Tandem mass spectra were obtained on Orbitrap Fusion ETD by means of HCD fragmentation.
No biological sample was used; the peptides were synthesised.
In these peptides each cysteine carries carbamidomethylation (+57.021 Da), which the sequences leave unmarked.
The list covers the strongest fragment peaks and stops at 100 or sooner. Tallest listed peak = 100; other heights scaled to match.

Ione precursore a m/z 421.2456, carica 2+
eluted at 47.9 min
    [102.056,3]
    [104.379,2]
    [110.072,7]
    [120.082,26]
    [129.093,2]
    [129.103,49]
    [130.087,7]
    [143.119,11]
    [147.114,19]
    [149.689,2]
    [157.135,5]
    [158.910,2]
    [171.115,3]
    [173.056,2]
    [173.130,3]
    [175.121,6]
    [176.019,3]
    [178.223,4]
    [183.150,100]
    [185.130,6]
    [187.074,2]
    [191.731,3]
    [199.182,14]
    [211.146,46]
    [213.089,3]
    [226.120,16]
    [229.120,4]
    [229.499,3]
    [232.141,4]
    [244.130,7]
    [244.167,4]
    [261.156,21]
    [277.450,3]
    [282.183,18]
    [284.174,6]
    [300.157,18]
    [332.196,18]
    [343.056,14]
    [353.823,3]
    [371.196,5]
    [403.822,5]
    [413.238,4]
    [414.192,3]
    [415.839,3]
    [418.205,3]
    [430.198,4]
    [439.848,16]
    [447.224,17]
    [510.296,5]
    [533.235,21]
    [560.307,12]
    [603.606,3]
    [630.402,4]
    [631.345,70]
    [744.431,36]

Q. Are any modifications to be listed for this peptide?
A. No, there is none to report.

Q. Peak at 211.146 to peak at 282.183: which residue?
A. Subtraction gives 71.037, which matches the residue mass of alanine (A) (71.037).

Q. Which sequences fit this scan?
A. PLALDANK
Confidence: firm, 99%
Competing matches: nothing close

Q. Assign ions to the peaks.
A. 129.10 = y1-H2O | 130.09 = y1-NH3 | 147.11 = y1 | 157.14 = internal-LA-CO | 183.15 = a2 | 185.13 = internal-LA | 187.07 = internal-DA | 211.15 = b2 | 229.12 = internal-LD | 244.13 = y2-NH3 | 261.16 = y2 | 282.18 = b3 | 300.16 = internal-ALD | 332.20 = y3 | 371.20 = internal-ALDA | 413.24 = internal-LALD | 430.20 = y4-NH3 | 447.22 = y4 | 510.30 = b5 | 560.31 = y5 | 631.35 = y6 | 744.43 = y7

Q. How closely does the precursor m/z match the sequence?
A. The expected m/z is 421.2425, making the error +7.3 ppm.

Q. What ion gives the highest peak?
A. m/z: 183.150 | Ion: a2 | Description: the first 2 residues (PL), charge 1+, minus CO

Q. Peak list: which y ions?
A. y1, y2, y3, y4, y5, y6 and y7.

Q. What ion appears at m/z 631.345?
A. Ion y6 is the peak at m/z 631.345: the last 6 residues (ALDANK), charge 1+.